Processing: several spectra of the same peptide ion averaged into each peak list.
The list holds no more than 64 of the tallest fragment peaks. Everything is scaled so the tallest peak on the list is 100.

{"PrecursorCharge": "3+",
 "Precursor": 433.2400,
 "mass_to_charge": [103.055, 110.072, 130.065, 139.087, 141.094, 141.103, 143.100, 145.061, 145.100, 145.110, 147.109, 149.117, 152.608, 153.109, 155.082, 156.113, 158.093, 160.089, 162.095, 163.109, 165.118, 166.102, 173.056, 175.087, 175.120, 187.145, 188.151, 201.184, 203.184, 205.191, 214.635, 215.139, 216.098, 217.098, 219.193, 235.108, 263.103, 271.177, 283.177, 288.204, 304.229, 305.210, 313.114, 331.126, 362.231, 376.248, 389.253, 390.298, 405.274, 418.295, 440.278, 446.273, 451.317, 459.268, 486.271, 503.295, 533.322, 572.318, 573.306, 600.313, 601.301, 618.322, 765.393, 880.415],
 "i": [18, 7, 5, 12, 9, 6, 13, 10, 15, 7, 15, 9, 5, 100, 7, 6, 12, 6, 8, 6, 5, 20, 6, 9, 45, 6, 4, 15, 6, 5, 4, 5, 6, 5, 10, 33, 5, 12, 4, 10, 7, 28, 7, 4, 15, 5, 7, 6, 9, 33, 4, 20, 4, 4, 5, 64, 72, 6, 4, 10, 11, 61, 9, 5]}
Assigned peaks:
b2 533.322
y5 503.295
y6 618.322
y1 175.120
int DF-CO 235.108
b1 418.295
tag ion 305.210
y4 446.273
y1-NH3 158.093
y2-NH3 271.177
y6-NH3 601.301
y2 288.204
y6-H2O 600.313
int N[Deamidated]G-CO 145.061
y7 765.393
y3 389.253
int N[Deamidated]G 173.056
int TL-CO 187.145
int GGT 216.098
a1 390.298
int DF 263.103
y5-NH3 486.271
y8 880.415
int TL 215.139
int N[Deamidated]GGT 331.126
y4-H2O++ 214.635
ID: [iTRAQ8plex]-IDFN[Deamidated]GGTLR
Probability correct: 99%
Could also be: none
Mods: an iTRAQ 8-plex tag on the N-terminus and deamidation on N4
Formula: C50[13C]7H92N15[15N]O18
Calculated mass: 1296.6981 Da
Explained intensity: 55%
Backbone bonds with an ion: 8 of 8
From protein: Cytosol non-specific dipeptidase (pepD, P15288)
Residues: 247-255
Taxon: Escherichia coli
Order not shown by the fragments: none

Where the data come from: The sample comes from Escherichia coli. Fragmented by HCD.